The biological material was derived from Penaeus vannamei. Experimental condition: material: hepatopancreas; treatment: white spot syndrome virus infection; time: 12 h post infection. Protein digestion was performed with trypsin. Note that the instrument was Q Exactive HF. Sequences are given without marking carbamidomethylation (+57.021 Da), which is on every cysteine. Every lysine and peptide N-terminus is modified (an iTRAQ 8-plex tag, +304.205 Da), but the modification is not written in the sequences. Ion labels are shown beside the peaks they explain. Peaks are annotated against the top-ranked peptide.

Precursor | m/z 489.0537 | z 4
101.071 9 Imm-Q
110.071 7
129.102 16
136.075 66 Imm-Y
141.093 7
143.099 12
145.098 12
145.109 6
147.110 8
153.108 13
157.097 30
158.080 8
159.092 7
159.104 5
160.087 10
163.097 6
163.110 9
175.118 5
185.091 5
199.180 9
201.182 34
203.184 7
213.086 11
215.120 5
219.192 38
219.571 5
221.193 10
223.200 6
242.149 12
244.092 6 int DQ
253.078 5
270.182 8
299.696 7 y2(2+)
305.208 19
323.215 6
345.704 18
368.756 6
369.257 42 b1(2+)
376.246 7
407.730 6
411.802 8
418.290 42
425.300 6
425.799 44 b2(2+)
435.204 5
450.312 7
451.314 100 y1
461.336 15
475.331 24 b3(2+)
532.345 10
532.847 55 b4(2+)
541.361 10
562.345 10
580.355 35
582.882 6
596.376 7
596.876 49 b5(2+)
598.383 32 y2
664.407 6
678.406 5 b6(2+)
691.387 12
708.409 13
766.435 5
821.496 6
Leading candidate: KLVDQYFK
Posterior probability: 0.99
Could also be: none close
Modifications: only the fixed ones
Chemical formula: C71[13C]21H149N20[15N]3O22
Monoisotopic mass: 1952.1863 Da
Share of listed intensity explained: 43%
Cleavages seen: 7 of 7
Species: Penaeus vannamei
Observed mass: 1952.186 Da
Order not shown by the fragments: none